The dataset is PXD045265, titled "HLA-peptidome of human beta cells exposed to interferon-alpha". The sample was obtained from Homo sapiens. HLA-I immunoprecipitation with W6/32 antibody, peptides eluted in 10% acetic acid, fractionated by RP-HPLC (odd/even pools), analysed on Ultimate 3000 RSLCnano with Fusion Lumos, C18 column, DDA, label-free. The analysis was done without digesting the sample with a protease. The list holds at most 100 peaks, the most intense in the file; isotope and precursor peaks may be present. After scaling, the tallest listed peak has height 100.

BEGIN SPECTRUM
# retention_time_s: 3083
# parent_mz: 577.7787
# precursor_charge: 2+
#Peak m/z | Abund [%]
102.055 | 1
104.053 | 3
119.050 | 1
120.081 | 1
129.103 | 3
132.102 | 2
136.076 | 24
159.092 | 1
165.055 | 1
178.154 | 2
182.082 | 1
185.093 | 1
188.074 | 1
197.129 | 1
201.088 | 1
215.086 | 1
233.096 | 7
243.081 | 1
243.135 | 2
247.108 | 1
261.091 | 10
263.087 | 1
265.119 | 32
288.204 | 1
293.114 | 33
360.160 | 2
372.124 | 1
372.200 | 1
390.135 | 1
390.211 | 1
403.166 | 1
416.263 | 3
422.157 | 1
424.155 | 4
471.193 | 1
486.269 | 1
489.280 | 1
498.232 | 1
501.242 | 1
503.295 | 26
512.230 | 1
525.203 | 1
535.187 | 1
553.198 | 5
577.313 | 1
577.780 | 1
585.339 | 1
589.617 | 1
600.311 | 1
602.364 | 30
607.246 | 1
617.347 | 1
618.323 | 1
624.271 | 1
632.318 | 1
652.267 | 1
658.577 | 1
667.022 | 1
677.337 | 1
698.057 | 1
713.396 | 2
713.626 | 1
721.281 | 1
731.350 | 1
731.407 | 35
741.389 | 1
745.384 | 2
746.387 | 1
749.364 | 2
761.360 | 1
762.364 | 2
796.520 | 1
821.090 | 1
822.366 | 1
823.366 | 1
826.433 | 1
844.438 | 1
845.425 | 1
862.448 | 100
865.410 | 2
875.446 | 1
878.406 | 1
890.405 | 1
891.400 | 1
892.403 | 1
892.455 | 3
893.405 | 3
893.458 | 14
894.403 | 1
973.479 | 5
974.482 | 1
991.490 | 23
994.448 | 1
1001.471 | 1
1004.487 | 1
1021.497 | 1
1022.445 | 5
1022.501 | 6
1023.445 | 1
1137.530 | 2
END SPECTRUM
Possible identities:
1. YEMEVSQRL: 0.99
Molecular formula: C49H79N13O17S | Cleavages seen: 8 of 8 | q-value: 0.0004 | Protein: Lon protease homolog 2, peroxisomal (LONP2, Q86WA8) | Position in protein: 643-651 | Species: Homo sapiens | Precursor neutral mass: 1153.543 Da
Ions assigned: y1 at 132.102, y2 at 288.204, y3 at 416.263, y4 at 503.295, y5 at 602.364, y6 at 731.407, y7 at 862.448, y8 at 991.490, b2 at 293.114, b3 at 424.155, b4 at 553.198, b5 at 652.267, b8++ at 512.230, y4-NH3 at 486.269, y5-NH3 at 585.339, y6-H2O at 713.396, y7-H2O at 844.438, y7-NH3 at 845.425, y8-H2O at 973.479, b4-H2O at 535.187, a2 at 265.119, a4 at 525.203, a5 at 624.271, precursor++ at 577.780, internal MEV at 360.160, internal EME-H2O at 372.124, internal SQR at 372.200, internal EME at 390.135, imm(E) at 102.055, imm(M) at 104.053, imm(Y) at 136.076, y8-H2O isotope at 974.482
Likely co-fragmented peptide: MEFERQAEI, 2+, precursor 576.77. Ions: b2 at 261.091, y6 at 745.384, b7 at 892.403, y7 at 892.455, y8 at 1021.497